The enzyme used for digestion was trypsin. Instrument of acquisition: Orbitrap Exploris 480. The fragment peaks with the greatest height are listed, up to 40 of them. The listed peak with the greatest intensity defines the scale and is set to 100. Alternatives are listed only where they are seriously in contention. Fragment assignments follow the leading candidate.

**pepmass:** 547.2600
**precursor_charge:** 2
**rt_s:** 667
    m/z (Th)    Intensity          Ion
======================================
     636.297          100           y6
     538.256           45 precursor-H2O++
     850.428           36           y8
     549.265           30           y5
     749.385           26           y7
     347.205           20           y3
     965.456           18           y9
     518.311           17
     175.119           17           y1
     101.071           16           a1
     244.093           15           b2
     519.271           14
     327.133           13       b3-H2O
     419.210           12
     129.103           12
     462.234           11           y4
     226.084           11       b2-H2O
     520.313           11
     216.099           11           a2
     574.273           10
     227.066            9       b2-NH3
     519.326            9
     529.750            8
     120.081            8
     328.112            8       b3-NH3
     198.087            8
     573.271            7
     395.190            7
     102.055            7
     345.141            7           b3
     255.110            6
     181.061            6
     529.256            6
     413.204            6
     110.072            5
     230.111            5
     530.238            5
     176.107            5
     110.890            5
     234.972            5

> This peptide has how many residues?
10 residues.

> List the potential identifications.
QDTLSSDATR
Confidence: 99%

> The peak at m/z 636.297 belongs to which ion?
The peak at m/z 636.297 is the ion y6, which here means the last 6 residues (SSDATR), charge 1+.

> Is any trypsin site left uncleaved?
None were missed.

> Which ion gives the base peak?
The peak at m/z 636.297 is assigned to y6, which represents the last 6 residues (SSDATR), charge 1+.